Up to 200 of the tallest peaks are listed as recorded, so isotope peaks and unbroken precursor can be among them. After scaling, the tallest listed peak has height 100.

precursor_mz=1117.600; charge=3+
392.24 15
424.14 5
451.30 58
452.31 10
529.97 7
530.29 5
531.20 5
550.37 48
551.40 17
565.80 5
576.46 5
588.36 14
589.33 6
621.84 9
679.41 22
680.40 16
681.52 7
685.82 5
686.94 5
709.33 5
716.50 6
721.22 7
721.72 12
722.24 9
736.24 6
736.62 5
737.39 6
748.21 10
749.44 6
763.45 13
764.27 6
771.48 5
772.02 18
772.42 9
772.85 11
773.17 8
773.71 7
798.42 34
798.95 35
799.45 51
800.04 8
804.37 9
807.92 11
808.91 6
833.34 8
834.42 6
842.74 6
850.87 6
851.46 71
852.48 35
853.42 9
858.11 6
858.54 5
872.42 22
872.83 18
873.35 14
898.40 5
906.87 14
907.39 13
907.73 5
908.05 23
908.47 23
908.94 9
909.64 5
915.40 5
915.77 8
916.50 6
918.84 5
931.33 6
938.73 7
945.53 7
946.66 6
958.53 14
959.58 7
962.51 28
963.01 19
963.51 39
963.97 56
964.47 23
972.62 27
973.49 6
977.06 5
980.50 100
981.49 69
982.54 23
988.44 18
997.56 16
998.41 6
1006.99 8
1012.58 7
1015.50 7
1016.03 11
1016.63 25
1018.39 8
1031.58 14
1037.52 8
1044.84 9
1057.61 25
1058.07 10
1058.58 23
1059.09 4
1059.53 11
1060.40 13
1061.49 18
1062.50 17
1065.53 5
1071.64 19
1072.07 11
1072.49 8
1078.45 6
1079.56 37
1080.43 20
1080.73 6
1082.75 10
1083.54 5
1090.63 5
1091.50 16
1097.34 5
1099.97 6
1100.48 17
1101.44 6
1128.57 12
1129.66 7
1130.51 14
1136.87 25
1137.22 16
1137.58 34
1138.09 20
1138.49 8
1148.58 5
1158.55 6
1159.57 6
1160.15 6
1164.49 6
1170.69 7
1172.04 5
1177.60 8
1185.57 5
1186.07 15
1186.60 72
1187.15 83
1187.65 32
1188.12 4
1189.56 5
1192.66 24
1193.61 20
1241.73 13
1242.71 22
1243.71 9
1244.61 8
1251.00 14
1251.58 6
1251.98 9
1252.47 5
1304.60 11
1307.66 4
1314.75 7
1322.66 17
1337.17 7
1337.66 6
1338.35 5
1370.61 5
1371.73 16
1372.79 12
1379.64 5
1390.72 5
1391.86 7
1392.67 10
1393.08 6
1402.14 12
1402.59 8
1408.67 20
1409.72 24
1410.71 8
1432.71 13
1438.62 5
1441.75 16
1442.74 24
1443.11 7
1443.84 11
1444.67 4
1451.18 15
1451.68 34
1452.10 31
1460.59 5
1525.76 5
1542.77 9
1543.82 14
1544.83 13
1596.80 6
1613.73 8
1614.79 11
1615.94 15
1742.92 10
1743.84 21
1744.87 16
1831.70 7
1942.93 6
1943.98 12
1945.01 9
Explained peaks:
451.30	y(1) +K[TMTpro]
550.37	y(2) +V
679.41	y(3) +E
851.46	y(5) +DG
980.50	y(6) +E
1079.56	y(7) +V
1192.66	y(8) +L
1408.67	y(10) +SE
392.24	b(1) +[TMTpro]-S
588.36	b(3) +PV
958.53	b(6) +C[Carbamidomethyl]PI
1057.61	b(7) +V
1128.57	b(8) +A
1241.73	b(9) +L
1441.75	b(11) +EA
1542.77	b(12) +T
807.92	b(13)(2+) +A
1742.92	b(14) +E
872.42	b(14)(2+)
1016.03	b(17)(2+) +SLS
1136.87	b(19)(2+) +EL
1186.60	b(20)(2+) +V
1451.18	b(25)(2+)
962.51	y(6)-H2O
1390.72	y(10)-H2O
798.42	b(13)-H2O(2+)
963.01	b(16)-H2O(2+)
452.31	y(1) M+1
551.40	y(2) M+1
589.33	b(3) M+1
852.48	y(5) M+1
959.58	b(6) M+1
981.49	y(6) M+1
1080.43	y(7) M+1
1129.66	b(8) M+1
1193.61	y(8) M+1
Candidate sequences:
#1 [TMTpro]-SPVC[Carbamidomethyl]PIVALEATAESLSELVEDGEVK[TMTpro] [0.99]
PTMs: a TMTpro tag on the N-terminus, carbamidomethylation on C4 and a TMTpro tag on K26 | Chemical formula: C134[13C]14H246N30[15N]4O50S | Theoretical neutral mass: 3349.7824 Da | Share of listed intensity explained: 33% | Bond coverage: 19 of 25 | Organism: Streptomyces formicae | Residues whose order the peaks leave open: P2-V3, C4-I6, E10-A11, S15-L16, D22-G23

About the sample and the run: Sample source (organism): Streptomyces formicae. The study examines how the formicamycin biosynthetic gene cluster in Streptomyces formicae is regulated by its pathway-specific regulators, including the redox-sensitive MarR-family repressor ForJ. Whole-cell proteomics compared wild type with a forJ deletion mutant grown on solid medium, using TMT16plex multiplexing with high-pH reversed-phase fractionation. Peptides were produced with trypsin as the protease. Spectra from Orbitrap Eclipse, fragmentation method CID. Fragment m/z values are accurate only to about 0.5.